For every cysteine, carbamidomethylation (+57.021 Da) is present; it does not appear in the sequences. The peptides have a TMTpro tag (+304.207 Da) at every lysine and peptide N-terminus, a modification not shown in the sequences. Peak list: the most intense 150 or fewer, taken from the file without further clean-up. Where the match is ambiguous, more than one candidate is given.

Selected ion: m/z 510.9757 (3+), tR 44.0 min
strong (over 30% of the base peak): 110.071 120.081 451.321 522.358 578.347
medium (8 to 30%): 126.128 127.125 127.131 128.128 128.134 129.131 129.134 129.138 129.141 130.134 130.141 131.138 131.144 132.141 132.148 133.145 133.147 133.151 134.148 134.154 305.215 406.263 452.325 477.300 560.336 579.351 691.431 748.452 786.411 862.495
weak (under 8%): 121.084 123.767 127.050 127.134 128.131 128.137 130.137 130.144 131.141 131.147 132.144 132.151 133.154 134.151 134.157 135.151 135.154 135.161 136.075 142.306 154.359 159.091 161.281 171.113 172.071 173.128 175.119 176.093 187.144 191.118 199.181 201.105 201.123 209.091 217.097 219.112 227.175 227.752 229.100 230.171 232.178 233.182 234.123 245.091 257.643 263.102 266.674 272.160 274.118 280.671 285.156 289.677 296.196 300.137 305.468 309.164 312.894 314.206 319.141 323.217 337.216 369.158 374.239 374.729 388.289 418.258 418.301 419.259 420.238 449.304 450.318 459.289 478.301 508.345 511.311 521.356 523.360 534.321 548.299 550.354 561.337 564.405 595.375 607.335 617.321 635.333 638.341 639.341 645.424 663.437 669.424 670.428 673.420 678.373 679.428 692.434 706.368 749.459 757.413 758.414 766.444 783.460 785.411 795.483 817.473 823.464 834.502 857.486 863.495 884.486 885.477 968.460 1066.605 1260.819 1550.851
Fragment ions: 120.081 -> imm. F | 451.321 -> y(1) | 522.358 -> y(2) | 578.347 -> b(3) | 560.336 -> b(3)-H2O | 748.452 -> b(5) | 862.495 -> b(6) | 477.300 -> b(2) | 133.145 -> reporter ion | 134.148 -> reporter ion | 132.141 -> reporter ion | 130.141 -> reporter ion | 130.134 -> reporter ion | 131.144 -> reporter ion | 127.131 -> reporter ion | 128.134 -> reporter ion | 126.128 -> reporter ion | 691.431 -> b(4) | 127.125 -> reporter ion | 132.148 -> reporter ion | 305.215 -> tag ion | 129.141 -> reporter ion | 134.154 -> reporter ion | 406.263 -> b(1) | 129.131 -> reporter ion | 131.138 -> reporter ion | 133.151 -> reporter ion | 452.325 -> y(1) M+1 | 128.128 -> reporter ion | 129.138 -> reporter ion | 579.351 -> b(3) M+1 | 133.147 -> reporter ion | 129.134 -> reporter ion | 669.424 -> y(3) | 131.147 -> reporter ion | 135.154 -> reporter ion | 135.151 -> reporter ion | 135.161 -> reporter ion | 134.157 -> reporter ion | 133.154 -> reporter ion | 131.141 -> reporter ion | 127.134 -> reporter ion | 523.360 -> y(2) M+1 | 128.131 -> reporter ion | 130.144 -> reporter ion | 132.144 -> reporter ion | 134.151 -> reporter ion | 863.495 -> b(6) M+1 | 130.137 -> reporter ion | 172.071 -> GN internal | 128.137 -> reporter ion | 121.084 -> imm. F M+1 | 132.151 -> reporter ion | 749.459 -> b(5) M+1 | 561.337 -> b(3)-H2O M+1 | 673.420 -> b(4)-H2O | 191.118 -> FA-CO internal | 823.464 -> y(5)-NH3 | 550.354 -> a(3) | 834.502 -> a(6) | 692.434 -> b(4) M+1 | 663.437 -> a(4) | 449.304 -> a(2) | 670.428 -> y(3) M+1 | 285.156 -> LGN internal | 478.301 -> b(2) M+1 | 171.113 -> LG internal | 459.289 -> b(2)-H2O | 766.444 -> y(4)-NH3 | 272.160 -> TLG internal | 319.141 -> GNF internal | 219.112 -> FA internal
Peptide: TATLGNFAK
Probability correct: 99%
Lower-ranked matches: none close
Molecular formula: C57[13C]14H117N13[15N]4O19 | Calculated mass: 1529.9063 Da | Precursor mass error: -0.7 ppm | Cleavages seen: 8 of 8 | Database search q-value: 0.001 | From protein: Small ribosomal subunit protein uS5 (RPS2, P15880) | Organism: Homo sapiens | Neutral mass: 1529.905 Da | Order not shown by the fragments: none

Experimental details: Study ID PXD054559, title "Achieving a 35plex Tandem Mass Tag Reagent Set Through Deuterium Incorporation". The sample material stems from Homo sapiens. Sample conditions: material: cells. Enzyme: trypsin. Which fragmentation method? HCD.